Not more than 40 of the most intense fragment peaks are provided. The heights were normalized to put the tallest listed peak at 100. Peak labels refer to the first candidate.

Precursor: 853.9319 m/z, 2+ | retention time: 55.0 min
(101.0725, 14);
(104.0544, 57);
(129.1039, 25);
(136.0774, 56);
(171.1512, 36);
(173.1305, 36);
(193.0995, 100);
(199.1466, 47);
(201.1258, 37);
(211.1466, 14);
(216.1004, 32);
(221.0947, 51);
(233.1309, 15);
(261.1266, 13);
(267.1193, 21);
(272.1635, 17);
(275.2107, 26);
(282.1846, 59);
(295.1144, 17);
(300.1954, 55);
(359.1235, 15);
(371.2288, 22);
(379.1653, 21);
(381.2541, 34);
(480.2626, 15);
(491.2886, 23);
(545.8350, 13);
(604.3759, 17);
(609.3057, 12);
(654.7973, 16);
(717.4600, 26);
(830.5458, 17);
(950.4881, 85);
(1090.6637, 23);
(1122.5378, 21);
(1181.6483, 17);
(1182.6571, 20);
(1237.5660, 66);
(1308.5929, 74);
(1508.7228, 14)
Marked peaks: 950.4881 y(8)+, 1308.5929 y(12)+, 1237.5660 y(11)+, 282.1846 b(3)-H2O+, 104.0544 imm. M, 300.1954 b(3)+, 199.1466 b(2)+, 201.1258 int(VT), 171.1512 a(2)+, 173.1305 int(VT-CO), 381.2541 b(4)-H2O+, 1122.5378 y(10)+, 272.1635 int(TVA), 480.2626 y(4)+, 359.1235 int(AN[Deamidated]GD), 1508.7228 y(14)+, 211.1466 int(PL), 609.3057 y(5)+
Best candidate: VVTVAN[Deamidated]GDPLMEFGTR [confident]
Mods: deamidation on N6 | Chemical formula: C74H119N19O25S | Calculated mass: 1705.8345 Da | Error: +8.6 ppm | Bonds covered: 8 of 15 | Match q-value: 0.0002 | Source protein: Nicotinate phosphoribosyltransferase (pncB, A0AB35G0M3) | Position in protein: 146-161 | Organism: Leuconostoc gelidum | Measured neutral mass: 1705.849 Da

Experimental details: Sample details: material: bacterial cells; medium: meat simulation medium; time: exponential growth phase. The protein sample was treated with trypsin for digestion. The instrument was Q Exactive HF-X, and the fragmentation method was HCD.